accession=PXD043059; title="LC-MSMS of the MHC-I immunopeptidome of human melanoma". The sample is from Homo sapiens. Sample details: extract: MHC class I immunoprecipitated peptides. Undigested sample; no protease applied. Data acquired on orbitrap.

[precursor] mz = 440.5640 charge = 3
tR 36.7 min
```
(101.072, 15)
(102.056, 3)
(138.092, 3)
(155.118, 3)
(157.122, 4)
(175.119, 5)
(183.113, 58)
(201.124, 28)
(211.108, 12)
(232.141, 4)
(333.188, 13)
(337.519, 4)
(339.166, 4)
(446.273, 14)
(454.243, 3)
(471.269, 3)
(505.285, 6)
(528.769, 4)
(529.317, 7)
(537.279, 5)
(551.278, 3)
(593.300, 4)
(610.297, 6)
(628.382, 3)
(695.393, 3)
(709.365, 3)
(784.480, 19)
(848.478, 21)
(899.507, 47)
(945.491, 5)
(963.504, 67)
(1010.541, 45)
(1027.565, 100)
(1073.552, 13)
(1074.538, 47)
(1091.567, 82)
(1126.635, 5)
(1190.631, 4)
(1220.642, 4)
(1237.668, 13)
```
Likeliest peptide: EVQDRVM(ox)LTGR, probability 99%
Modifications: oxidation on M7; Precursor mass error: +2.9 ppm; Share of listed intensity explained: 76%; Backbone bonds with an ion: 8 of 10; Order not shown by the fragments: R5-M7
Assignments:
```
(101.072, 15) "immonium Q"
(102.056, 3) "a1"
(138.092, 3) "?"
(155.118, 3) "?"
(157.122, 4) "?"
(175.119, 5) "y1"
(183.113, 58) "?"
(201.124, 28) "a2"
(211.108, 12) "b2-H2O"
(232.141, 4) "y2"
(333.188, 13) "y3"
(337.519, 4) "?"
(339.166, 4) "b3-H2O"
(446.273, 14) "y4"
(454.243, 3) "?"
(471.269, 3) "?"
(505.285, 6) "?"
(528.769, 4) "?"
(529.317, 7) "?"
(537.279, 5) "y9-H2O++"
(551.278, 3) "?"
(593.300, 4) "?"
(610.297, 6) "b5-H2O"
(628.382, 3) "y6-CH4SO"
(695.393, 3) "?"
(709.365, 3) "b6-H2O"
(784.480, 19) "y7-CH4SO"
(848.478, 21) "y7"
(899.507, 47) "y8-CH4SO"
(945.491, 5) "y8-H2O"
(963.504, 67) "y8"
(1010.541, 45) "?"
(1027.565, 100) "y9-CH4SO"
(1073.552, 13) "y9-H2O"
(1074.538, 47) "y9-NH3"
(1091.567, 82) "y9"
(1126.635, 5) "y10-CH4SO"
(1190.631, 4) "y10"
(1220.642, 4) "?"
(1237.668, 13) "?"
```